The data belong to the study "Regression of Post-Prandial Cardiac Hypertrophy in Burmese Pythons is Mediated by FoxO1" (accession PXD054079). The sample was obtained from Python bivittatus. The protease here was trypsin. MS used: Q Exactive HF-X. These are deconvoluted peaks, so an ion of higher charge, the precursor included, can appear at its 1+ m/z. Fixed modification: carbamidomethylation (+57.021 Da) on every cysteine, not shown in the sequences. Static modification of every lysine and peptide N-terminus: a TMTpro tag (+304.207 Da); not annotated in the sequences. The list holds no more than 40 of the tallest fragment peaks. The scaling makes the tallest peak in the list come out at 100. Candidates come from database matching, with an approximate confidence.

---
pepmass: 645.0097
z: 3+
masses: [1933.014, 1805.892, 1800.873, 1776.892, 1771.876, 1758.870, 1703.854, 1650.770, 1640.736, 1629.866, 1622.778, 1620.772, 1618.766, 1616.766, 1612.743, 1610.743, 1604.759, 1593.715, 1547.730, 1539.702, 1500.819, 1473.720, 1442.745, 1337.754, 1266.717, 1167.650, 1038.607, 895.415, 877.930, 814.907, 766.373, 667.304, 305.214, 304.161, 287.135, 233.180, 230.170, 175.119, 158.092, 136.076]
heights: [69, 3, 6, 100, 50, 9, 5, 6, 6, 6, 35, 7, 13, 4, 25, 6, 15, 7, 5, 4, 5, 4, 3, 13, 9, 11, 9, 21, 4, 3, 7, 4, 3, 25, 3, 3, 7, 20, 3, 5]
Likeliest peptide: GEKDEVAYEER
Confidence: 99%
Elemental formula: C71[13C]14H135N17[15N]4O29; Calculated mass: 1932.0086 Da; Cleavages seen: 8 of 10; Observed mass: 1932.007 Da; Residues whose order the peaks leave open: G1-E2, K3-D4
Fragment matches: [(1933.014, "prec"), (304.161, "y2"), (895.415, "y7"), (175.119, "y1"), (1337.754, "b7"), (1167.650, "b5"), (1038.607, "b4"), (1266.717, "b6"), (766.373, "y6"), (1629.866, "b9"), (1500.819, "b8"), (136.076, "Imm-Y"), (667.304, "y5"), (158.092, "y1-NH3"), (1442.745, "y9"), (287.135, "y2-NH3"), (305.214, "tag ion")]